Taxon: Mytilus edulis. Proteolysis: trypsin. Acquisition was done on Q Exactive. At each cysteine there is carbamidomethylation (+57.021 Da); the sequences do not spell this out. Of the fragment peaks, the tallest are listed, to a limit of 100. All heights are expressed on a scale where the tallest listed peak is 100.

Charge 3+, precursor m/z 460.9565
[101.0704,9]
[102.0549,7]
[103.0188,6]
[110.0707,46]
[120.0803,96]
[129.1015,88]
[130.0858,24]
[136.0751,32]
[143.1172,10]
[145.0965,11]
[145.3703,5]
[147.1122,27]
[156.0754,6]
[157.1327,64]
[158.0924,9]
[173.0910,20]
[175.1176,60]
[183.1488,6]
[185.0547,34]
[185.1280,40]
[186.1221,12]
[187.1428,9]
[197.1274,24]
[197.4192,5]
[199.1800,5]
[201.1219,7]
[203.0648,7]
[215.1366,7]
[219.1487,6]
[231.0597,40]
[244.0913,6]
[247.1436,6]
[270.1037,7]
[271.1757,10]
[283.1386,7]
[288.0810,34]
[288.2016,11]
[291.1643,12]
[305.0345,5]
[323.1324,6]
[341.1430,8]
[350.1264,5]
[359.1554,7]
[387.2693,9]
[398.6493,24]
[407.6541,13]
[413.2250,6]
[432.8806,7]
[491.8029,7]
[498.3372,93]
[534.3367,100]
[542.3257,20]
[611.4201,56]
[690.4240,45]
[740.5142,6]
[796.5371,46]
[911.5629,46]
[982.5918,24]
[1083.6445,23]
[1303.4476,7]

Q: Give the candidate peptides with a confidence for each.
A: IAITADGKLPLLR
Confidence in the match: almost certain, 99%
Competing matches: none close

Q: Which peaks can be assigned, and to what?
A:
ion	m/z
a2	157.1327
y1-NH3	158.0924
y1	175.1176
b2	185.1280
int(ADG)	244.0913
y2-NH3	271.1757
y2	288.2016
y9++	491.8029
y4	498.3372
y10++	542.3257
y5	611.4201
y7	796.5371
y8	911.5629
y9	982.5918
y10	1083.6445
Apparently also in the isolation window: DDGVFVLR [z=2] - b2 231.0597, b3 288.0810, y3 387.2693, y4 534.3367, y6 690.4240